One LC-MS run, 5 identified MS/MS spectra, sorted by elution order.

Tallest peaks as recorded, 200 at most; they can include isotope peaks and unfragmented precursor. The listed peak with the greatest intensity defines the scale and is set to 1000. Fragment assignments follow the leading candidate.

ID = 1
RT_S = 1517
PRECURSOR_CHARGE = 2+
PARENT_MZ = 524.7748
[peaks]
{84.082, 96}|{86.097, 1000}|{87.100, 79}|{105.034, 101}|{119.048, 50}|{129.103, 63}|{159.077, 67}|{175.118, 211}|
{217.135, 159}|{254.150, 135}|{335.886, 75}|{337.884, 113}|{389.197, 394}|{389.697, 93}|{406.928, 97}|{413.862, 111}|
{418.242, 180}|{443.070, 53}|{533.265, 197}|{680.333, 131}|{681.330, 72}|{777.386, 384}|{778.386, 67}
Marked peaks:
y1 +R	175.118
y3 +KD	418.242
y4 +D	533.265
y5 +F	680.333
y6 +P	777.386
y6^2+	389.197
b2 +AS	159.077
b3-H2O	254.150
imm. K-NH3	84.082
imm. L/I	86.097
imm. L/I iso1	87.100
y6^2+ iso1	389.697
y5 iso1	681.330
y6 iso1	778.386
Matches: {"ASIPFDKDR": "99%"}
Elemental formula: C46H73N13O15; Precursor mass error: +0.1 ppm; Backbone bonds with an ion: 6 of 8; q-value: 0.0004; Taxon: Streptococcus pneumoniae

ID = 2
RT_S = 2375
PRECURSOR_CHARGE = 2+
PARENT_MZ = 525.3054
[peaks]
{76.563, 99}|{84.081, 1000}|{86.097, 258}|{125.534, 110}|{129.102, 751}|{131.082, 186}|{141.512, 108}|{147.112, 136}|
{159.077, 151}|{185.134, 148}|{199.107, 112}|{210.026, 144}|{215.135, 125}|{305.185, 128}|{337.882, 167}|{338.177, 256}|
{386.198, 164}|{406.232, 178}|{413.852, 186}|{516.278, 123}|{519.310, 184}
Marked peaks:
y1 +K	147.112
y3 +GT	305.185
y4 +T	406.232
y5 +L	519.310
y1-H2O	129.102
imm. K-NH3	84.081
imm. L/I	86.097
Matches: {"KGMTILTGTK": "90%"}
Elemental formula: C45H84N12O14S; Precursor mass error: +1.1 ppm; Backbone bonds with an ion: 4 of 9; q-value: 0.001; Taxon: Streptococcus pneumoniae

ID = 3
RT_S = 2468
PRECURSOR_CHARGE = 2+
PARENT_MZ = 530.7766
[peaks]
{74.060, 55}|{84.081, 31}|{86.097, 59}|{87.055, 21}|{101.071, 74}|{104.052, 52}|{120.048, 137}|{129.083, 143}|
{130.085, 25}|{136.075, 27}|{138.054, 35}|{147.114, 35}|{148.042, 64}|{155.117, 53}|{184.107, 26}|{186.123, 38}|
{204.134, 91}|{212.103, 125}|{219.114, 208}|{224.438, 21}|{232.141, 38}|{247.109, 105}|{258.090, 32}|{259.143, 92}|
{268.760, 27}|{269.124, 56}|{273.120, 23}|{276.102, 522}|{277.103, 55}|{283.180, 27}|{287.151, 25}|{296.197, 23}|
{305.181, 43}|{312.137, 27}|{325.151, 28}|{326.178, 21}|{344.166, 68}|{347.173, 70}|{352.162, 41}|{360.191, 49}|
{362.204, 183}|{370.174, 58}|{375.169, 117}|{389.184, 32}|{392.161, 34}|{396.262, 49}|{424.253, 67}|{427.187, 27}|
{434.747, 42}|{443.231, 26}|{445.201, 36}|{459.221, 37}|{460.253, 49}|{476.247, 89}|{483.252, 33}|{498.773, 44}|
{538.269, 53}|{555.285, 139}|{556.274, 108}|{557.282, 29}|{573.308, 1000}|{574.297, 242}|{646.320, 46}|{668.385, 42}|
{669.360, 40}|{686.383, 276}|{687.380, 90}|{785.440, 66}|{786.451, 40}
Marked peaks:
y1 +K	147.114
y2 +G	204.134
y3 +T	305.181
y4 +G	362.204
y5 +N	476.247
y6 +P	573.308
y6^2+	287.151
y7 +L	686.383
y8 +V	785.440
b3 +GAM[+15.9949]	276.102
b4 +V	375.169
y2-H2O	186.123
y5-NH3	459.221
y6-H2O	555.285
y6-NH3	556.274
y7-H2O	668.385
y7-NH3	669.360
b3-CH4SO	212.103
b3-H2O	258.090
b5-CH4SO	424.253
a2	101.071
a4	347.173
internal M[+15.9949]V	247.109
internal PNG	269.124
internal NGT	273.120
internal PNGT	370.174
imm. T	74.060
imm. K-NH3	84.081
imm. L/I	86.097
imm. N	87.055
imm. M	104.052
b3 iso1	277.103
y6-NH3 iso1	557.282
Matches: {"GAM[+15.9949]VLPNGTGK": "99%"}
Elemental formula: C44H77N13O15S; Precursor mass error: +0.3 ppm; Backbone bonds with an ion: 8 of 10; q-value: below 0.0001; Taxon: Streptococcus pneumoniae

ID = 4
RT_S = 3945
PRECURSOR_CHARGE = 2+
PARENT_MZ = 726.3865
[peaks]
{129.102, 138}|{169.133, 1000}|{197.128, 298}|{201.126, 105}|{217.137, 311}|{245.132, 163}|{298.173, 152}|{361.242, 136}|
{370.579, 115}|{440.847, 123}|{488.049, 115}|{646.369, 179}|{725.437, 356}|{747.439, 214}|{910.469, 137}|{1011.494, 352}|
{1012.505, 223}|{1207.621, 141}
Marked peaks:
y3 +TLK	361.242
y6 +GPM	646.369
y8 +YT	910.469
y11 +PVT	1207.621
b2 +IM	245.132
y1-H2O	129.102
a2	217.137
internal PVT	298.173
Matches: {"IMPVTYTGPMTLK": "90%"}
Elemental formula: C66H110N14O18S2; Precursor mass error: +1.4 ppm; Backbone bonds with an ion: 4 of 12; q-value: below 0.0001; Taxon: Streptococcus pneumoniae

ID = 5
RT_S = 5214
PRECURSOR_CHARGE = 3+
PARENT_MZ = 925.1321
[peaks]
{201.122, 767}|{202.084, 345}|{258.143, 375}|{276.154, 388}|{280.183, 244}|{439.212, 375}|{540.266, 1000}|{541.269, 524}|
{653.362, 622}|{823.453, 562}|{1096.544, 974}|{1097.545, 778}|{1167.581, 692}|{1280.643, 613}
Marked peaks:
y2 +EK	276.154
y3 +Y	439.212
y4 +T	540.266
y7 +GII	823.453
y10 +GTD	1096.544
y11 +A	1167.581
b2 +SL	201.122
y2-H2O	258.143
y4 iso1	541.269
y10 iso1	1097.545
Matches: {"SLLGTSGM[+15.9949]ESSLNSILAGTDGIITYEK": "90%"}
Elemental formula: C118H197N29O45S; Precursor mass error: +0.2 ppm; Backbone bonds with an ion: 7 of 26; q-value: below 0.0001; Taxon: Streptococcus pneumoniae

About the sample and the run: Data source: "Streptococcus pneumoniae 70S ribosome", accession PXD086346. Sample origin: Streptococcus pneumoniae TIGR4. The sample: strain: TIGR4; material: purified 70S ribosome; genotype: wild type; extract: in-gel trypsin digest, three gel slices. Digest: trypsin. Instrument of acquisition: Q Exactive HF.